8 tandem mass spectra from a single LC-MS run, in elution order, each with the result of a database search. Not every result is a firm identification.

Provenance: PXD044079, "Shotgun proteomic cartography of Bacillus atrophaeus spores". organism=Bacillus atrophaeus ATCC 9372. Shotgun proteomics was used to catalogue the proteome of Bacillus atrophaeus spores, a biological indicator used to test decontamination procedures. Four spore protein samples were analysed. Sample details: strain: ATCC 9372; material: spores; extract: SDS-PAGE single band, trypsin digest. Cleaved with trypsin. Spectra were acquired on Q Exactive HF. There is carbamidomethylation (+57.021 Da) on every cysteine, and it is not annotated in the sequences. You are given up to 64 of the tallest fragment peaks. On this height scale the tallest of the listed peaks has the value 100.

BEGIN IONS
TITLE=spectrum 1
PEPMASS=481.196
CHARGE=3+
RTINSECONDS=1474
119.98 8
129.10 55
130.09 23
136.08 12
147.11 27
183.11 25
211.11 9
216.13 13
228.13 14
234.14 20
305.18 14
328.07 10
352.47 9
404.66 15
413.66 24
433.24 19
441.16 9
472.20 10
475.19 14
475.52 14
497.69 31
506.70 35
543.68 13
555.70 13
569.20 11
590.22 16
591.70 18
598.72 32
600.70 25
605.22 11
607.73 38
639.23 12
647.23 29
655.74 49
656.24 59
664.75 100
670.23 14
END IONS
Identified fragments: 147.11 is y1+; 234.14 is y2+; 305.18 is y3+; 433.24 is y5+; 413.66 is y8++; 506.70 is y10++; 607.73 is y12++; 664.75 is y13++; 228.13 is b2+; 129.10 is y1-H2O+; 130.09 is y1-NH3+; 216.13 is y2-H2O+; 404.66 is y8-H2O++; 497.69 is y10-H2O++; 555.70 is y11-NH3++; 598.72 is y12-H2O++; 655.74 is y13-H2O++; 656.24 is y13-NH3++; 211.11 is b2-NH3+; 475.19 is prec-H2O+++; 475.52 is prec-NH3+++
ID: INSDGEPEEGAASK, carrying a calcium ion in place of two protons (+37.947 Da) at an undetermined site (confidence 90%)
Protein match: Oligopeptide ABC transporter (Binding lipoprotein) (BATR1942_03350, A0ABM5LUU7)

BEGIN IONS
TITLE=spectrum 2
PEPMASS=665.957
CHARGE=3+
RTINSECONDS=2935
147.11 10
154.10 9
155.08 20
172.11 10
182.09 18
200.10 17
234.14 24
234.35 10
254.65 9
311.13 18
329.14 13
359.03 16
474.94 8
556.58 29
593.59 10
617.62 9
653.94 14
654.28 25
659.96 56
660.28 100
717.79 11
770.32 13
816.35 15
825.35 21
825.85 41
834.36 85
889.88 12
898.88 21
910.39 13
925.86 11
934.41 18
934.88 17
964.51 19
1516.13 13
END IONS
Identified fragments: 147.11 is y1+; 234.14 is y2+; 834.36 is y15++; 556.58 is y15+++; 898.88 is y16++; 934.41 is y17++; 200.10 is b2+; 329.14 is b3+; 825.35 is y15-H2O++; 825.85 is y15-NH3++; 889.88 is y16-H2O++; 182.09 is b2-H2O+; 311.13 is b3-H2O+; 172.11 is a2+; 659.96 is prec-H2O+++; 660.28 is prec-NH3+++
ID: QAEPAAQQVSQEAQEESK plus a calcium ion in place of two protons (+37.947 Da), site not determined (confidence 40%)

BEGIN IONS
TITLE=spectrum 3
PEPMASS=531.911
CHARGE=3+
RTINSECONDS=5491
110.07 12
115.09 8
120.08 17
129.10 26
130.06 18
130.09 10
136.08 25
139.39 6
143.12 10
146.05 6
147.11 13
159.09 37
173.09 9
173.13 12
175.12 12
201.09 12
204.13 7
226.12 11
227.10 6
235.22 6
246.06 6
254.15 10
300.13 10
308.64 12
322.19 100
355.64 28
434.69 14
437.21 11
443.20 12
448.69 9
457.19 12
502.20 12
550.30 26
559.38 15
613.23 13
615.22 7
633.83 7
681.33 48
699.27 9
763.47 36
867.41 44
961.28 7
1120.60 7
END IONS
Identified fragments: 175.12 is y1+; 322.19 is y2+; 437.21 is y3+; 550.30 is y4+; 681.33 is y5+; 867.41 is y6+; 502.20 is b4+; 300.13 is b5++; 457.19 is b7++; 355.64 is b6-NH3++; 448.69 is b7-NH3++; 226.12 is int KD(-h2o); 227.10 is int EP; 120.08 is F immonium; 159.09 is W immonium
ID: M(ox)KD(-h2o)EPQWMLDFR (confidence 50%); alternatively M(ox)KDE(-h2o)PQWMLDFR (confidence 40%)
Protein match: FeS cluster formation protein (BATR1942_14250, A0ABM5M0W1)

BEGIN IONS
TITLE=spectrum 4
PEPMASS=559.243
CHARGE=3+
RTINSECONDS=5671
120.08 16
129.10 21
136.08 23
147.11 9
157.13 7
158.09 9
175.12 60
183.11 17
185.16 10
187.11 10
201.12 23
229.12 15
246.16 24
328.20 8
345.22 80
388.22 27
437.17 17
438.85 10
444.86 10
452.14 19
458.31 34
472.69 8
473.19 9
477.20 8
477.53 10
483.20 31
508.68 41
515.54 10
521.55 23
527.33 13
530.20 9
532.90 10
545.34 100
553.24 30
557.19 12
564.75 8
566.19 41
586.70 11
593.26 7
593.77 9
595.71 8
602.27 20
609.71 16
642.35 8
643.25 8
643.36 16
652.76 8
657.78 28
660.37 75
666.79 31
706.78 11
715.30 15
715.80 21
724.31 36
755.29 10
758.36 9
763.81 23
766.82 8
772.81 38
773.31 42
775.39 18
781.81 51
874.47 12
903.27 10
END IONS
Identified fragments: no assignments
ID: unassigned

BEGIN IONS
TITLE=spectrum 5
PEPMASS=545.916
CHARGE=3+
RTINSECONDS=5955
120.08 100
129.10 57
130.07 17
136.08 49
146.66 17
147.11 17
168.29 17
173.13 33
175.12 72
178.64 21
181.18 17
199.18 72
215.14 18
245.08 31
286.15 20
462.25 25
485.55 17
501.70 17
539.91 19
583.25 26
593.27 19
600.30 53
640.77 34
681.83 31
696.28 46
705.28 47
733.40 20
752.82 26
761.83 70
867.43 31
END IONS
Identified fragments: 175.12 is y1+; 583.25 is y9++; 640.77 is y10++; 705.28 is y11++; 761.83 is y12++; 696.28 is y11-H2O++; 752.82 is y12-H2O++; 600.30 is b5-H2O+; 199.18 is a2+; 539.91 is prec-H2O+++; 245.08 is int ED; 120.08 is F immonium; 136.08 is Y immonium
ID: ILEDFNVSVYNER with a calcium ion in place of two protons (+37.947 Da) (unlocalised) (confidence 30%)

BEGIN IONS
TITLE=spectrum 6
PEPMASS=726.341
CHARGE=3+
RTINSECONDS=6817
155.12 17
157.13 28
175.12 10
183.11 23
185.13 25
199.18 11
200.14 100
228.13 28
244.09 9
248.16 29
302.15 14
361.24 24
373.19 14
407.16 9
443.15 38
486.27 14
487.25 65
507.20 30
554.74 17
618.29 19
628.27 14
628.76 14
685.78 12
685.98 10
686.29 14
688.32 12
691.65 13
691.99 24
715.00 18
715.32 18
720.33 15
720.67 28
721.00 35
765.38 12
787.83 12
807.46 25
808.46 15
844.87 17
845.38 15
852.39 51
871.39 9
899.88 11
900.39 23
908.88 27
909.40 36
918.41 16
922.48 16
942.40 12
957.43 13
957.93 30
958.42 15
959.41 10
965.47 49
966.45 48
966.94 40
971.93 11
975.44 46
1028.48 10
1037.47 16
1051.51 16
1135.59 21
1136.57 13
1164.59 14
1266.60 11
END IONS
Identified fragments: 248.16 is y2+; 361.24 is y3+; 807.46 is y7+; 922.48 is y8+; 1051.51 is y9+; 918.41 is y15++; 975.44 is y16++; 228.13 is b2+; 507.20 is b8++; 628.27 is b10++; 685.78 is b11++; 787.83 is b13++; 908.88 is b15++; 909.40 is y15-H2O++; 966.45 is y16-H2O++; 966.94 is y16-NH3++; 554.74 is b9-H2O++; 899.88 is b15-H2O++; 900.39 is b15-NH3++; 200.14 is a2+; 720.33 is prec-H2O+++; 720.67 is prec-NH3+++; 628.76 is b10++ isotope; 686.29 is b11++ isotope
ID: NLNENFDKIEDGFLELTK with a calcium ion in place of two protons (+37.947 Da); the site is not settled (confidence 90%)
Protein match: Uncharacterized protein (BATR1942_03655, A0ABM5LV06)

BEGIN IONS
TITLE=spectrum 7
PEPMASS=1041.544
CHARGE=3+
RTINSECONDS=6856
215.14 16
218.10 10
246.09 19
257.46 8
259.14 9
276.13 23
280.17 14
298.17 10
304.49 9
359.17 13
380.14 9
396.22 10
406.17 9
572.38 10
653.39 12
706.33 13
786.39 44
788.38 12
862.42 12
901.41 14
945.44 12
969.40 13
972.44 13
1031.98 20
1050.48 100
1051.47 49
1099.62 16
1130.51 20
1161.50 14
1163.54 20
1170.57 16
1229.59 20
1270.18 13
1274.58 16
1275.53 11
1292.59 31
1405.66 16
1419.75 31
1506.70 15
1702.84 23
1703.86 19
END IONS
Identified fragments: 1050.48 is y8+; 1163.54 is y9+; 1292.59 is y10+; 1405.66 is y11+; 1506.70 is y12+; 1702.84 is y14+; 1419.75 is b13+; 1274.58 is y10-H2O+; 298.17 is int PVT
ID: KTITFIGANQMTLPVTLELPEEEYEVR with an M+1 precursor (confidence 60%)

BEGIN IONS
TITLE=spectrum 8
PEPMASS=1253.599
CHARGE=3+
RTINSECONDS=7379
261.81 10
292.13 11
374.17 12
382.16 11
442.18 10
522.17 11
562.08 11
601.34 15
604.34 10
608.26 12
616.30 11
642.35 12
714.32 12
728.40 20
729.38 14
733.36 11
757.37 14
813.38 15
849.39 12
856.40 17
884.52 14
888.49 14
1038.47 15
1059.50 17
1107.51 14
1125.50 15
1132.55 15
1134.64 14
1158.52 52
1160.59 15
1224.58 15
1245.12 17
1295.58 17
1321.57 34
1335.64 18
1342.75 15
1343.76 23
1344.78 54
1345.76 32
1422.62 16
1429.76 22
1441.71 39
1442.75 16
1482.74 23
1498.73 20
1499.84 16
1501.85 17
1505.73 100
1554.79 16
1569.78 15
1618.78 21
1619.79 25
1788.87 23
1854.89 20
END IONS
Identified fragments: 382.16 is y3+; 1505.73 is y28++; 374.17 is b3+; 616.30 is b5+; 1059.50 is b19++; 1618.78 is y30-H2O++
ID: MLEEIMTIVNQATDEAEKAPYAAPESTLDNVYAE with an M+2 precursor (confidence 55%)